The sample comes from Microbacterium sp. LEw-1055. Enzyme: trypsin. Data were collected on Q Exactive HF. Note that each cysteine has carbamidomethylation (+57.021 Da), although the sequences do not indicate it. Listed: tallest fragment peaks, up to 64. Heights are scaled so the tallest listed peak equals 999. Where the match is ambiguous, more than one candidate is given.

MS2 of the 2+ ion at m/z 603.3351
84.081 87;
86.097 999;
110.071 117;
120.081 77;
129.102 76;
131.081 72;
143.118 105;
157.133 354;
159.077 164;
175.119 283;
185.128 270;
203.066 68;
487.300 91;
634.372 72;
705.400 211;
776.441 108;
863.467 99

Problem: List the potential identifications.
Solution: LASASAAFAGIAR (secure)

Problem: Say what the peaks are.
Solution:
  86.097 imm L/I
  157.133 a2
  175.119 y1
  185.128 b2
  705.400 y7
  159.077 internal-AS
  776.441 y8
  863.467 y9
  487.300 y5
  120.081 imm F
  634.372 y6
  131.081 internal-AS-CO

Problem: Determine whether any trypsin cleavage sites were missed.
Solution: None.